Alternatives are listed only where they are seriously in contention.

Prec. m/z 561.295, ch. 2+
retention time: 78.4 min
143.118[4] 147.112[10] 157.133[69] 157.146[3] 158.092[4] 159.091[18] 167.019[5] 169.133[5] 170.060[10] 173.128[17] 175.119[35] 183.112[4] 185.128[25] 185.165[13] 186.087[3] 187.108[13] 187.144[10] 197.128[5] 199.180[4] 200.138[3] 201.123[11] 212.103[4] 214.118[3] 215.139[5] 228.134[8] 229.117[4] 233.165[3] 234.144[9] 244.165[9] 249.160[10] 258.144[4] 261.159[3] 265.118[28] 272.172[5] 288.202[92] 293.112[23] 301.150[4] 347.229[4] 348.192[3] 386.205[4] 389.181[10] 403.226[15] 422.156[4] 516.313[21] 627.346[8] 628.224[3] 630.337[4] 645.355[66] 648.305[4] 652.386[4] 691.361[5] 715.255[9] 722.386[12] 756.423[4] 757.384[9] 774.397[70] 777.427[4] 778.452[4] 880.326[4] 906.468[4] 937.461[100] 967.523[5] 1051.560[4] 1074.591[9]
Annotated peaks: 175.119 y1; 288.202 y2; 403.226 y3; 516.313 y4; 645.355 y5; 774.397 y6; 937.461 y7; 185.128 b2; 348.192 b3; 158.092 y1-NH3; 386.205 y3-NH3; 627.346 y5-H2O; 157.133 a2; 201.123 int(LD-CO); 229.117 int(LD); 265.118 int(YE-CO); 293.112 int(YE); 422.156 int(YEE)
Possible peptides: {"ALYEELDLR": 0.99}
Chemical formula: C50H80N12O17
Theoretical neutral mass: 1120.5764 Da
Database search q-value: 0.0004

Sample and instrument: Sampled organism(s): Rattus norvegicus. Recorded for this sample: material: beta cell line (insulinoma cells); extract: anti-FLAG co-immunoprecipitate, on-bead tryptic digest. The proteins were cleaved with trypsin. Mass spectrometer: Q Exactive. Fragmentation method: HCD.